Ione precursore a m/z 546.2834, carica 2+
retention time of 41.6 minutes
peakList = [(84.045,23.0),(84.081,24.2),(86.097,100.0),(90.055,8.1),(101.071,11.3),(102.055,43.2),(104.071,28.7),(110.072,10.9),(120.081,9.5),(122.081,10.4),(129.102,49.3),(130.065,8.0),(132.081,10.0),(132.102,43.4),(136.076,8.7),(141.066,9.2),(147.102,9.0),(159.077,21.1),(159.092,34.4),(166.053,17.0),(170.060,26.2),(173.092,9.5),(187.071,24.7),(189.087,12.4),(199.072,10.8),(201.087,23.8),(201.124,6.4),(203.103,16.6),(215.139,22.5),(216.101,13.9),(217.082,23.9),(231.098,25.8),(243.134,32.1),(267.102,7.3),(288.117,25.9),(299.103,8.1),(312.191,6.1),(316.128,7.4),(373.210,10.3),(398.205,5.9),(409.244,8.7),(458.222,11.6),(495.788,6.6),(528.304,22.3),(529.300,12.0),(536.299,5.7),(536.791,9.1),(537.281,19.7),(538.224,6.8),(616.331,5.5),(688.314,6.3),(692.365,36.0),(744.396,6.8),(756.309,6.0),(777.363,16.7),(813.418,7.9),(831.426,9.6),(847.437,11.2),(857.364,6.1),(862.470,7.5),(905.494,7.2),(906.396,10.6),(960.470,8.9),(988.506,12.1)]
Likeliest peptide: GETKISQSEL 0.99
Modified residues: none
Formula: C45H78N12O19
Theoretical neutral mass: 1090.5506 Da
Mass error: +1.5 ppm
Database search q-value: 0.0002
Taxon: Homo sapiens
Observed mass: 1090.552 Da
Peak annotations:
| m/z | ion |
|---|---|
| 132.102 | y1 |
| 905.494 | y8 |
| 187.071 | b2 |
| 288.117 | b3 |
| 529.300 | b5 |
| 616.331 | b6 |
| 744.396 | b7 |
| 831.426 | b8 |
| 960.470 | b9 |
| 243.134 | y2-H2O |
| 458.222 | y4-H2O |
| 398.205 | b4-H2O |
| 813.418 | b8-H2O |
| 159.077 | a2 |
| 537.281 | parent-H2O++ |
| 84.045 | E-H2O immonium |
| 84.081 | K-NH3 immonium |
| 86.097 | L/I immonium |
| 101.071 | Q immonium |
| 102.055 | E immonium |

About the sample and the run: This one is from Homo sapiens. No protease digestion was performed before the peptides were measured. MS instrument: Q Exactive | fragmentation: HCD.